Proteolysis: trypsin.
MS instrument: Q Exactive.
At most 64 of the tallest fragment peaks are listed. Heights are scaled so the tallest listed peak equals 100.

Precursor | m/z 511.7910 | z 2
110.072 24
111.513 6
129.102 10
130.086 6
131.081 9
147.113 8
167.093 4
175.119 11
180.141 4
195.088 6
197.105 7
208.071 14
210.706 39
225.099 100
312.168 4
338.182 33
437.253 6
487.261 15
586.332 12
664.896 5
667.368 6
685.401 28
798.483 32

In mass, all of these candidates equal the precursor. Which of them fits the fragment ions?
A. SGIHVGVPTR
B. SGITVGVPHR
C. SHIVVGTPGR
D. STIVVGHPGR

C, sequence SHIVVGTPGR. Ion types: b and y; matched: 1 for A, 1 for B, 8 for C and 1 for D.

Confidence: firm
Assigned peaks: {"175.119": "y1 +R", "487.261": "y5", "586.332": "y6 +V", "685.401": "y7 +V", "798.483": "y8 +I", "225.099": "b2 +SH", "338.182": "b3 +I", "437.253": "b4 +V", "312.168": "y3-NH3", "197.105": "a2", "110.072": "imm(H)"}